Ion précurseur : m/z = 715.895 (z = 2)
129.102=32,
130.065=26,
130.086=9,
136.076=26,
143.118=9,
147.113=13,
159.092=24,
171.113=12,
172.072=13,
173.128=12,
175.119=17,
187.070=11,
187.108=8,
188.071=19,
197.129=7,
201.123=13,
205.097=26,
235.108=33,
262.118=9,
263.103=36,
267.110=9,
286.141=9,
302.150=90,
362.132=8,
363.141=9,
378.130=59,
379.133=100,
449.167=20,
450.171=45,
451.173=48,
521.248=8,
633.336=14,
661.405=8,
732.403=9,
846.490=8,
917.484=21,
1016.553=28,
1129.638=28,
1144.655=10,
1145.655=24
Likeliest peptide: HEPVGIVGQVIPW
Confidence: 0.99
Elemental formula: C68H103N17O17; Calculated monoisotopic mass: 1429.7718 Da; Explained intensity: 27%; Bond coverage: 7 of 12; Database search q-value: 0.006; Precursor neutral mass: 1429.775 Da; Peptide ends: one end was not made by the enzyme; Order taken from the database: H1-E2, P3-I6, G8-Q9
Peak identities: imm W = 159.09, y_1 = 205.10, b_2 = 267.11, y_2 = 302.15, b_6 = 633.34, b_7 = 732.40, b_9 = 917.48, b_10 = 1016.55, b_11 = 1129.64

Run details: The sample: organism: Pseudodiploria clivosa; material: coral nubbin (tissue with skeleton). For digestion, trypsin was used. Instrument of acquisition: Orbitrap Fusion Lumos.